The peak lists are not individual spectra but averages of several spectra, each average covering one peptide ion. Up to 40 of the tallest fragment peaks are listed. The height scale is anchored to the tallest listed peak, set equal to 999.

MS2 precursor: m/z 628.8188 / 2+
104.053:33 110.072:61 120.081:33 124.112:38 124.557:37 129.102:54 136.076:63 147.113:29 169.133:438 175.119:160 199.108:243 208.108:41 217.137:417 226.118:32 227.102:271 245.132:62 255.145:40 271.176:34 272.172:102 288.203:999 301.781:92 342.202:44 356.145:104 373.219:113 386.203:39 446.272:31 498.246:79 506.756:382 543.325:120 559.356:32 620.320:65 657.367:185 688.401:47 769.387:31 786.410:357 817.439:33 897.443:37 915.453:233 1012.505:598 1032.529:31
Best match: IMPEENGITPR (confident)
PTMs: none
Elemental formula: C53H89N15O18S
Theoretical neutral mass: 1255.6231 Da
Organism: Escherichia coli
Residues the ladder does not order: I1-M2, G7-I8
Ions assigned: 104.053 is imm M; 175.119 is y1; 199.108 is int. TP; 217.137 is a2; 227.102 is int. PE; 245.132 is b2; 255.145 is y2-NH3; 272.172 is y2; 356.145 is int. PEE; 373.219 is y3; 386.203 is int. NGIT; 498.246 is y9-NH3 2+; 506.756 is y9 2+; 543.325 is y5; 657.367 is y6; 769.387 is y7-NH3; 786.410 is y7; 897.443 is y8-H2O; 915.453 is y8; 1012.505 is y9

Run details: The sample originates from Escherichia coli. Fragmentation type: HCD.